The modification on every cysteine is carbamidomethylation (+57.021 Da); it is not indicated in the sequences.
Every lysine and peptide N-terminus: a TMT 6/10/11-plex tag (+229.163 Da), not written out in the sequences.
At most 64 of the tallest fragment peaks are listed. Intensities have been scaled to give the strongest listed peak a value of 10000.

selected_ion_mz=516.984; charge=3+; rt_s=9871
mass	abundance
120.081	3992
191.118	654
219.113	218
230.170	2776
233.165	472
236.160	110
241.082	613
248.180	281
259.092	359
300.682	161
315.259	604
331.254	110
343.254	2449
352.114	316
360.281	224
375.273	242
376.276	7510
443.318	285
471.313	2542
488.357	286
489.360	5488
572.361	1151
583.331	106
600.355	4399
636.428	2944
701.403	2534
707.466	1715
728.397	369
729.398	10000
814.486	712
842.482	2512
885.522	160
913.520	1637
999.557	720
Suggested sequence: LQEEIAFLK - 0.99
Modifications: only the fixed ones
Formula: C67[13C]8H123N13[15N]2O19
Theoretical neutral mass: 1547.9329 Da
Explained intensity: 94%
Bonds covered: 8 of 8
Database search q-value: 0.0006
Protein match: Vimentin (VIM, P08670)
Protein's organism: Homo sapiens
Termini: one end was not made by the enzyme
Residues whose order the peaks leave open: none
Explained peaks:
y1 376.276
y2 489.360
y3 636.428
y4 707.466
b1 343.254
b2 471.313
b3 600.355
b4 729.398
b5 842.482
b6 913.520
b3-17 583.331
a1 315.259
a2 443.318
a3 572.361
a4 701.403
a5 814.486
a6 885.522
internal AF-28 191.118
internal AF 219.113
internal EE-18 241.082
internal EE 259.092
imm. F 120.081
intact tag 230.170

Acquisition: organism=Homo sapiens. Proteins were digested with trypsin. How were the spectra acquired? On Q Exactive, using HCD.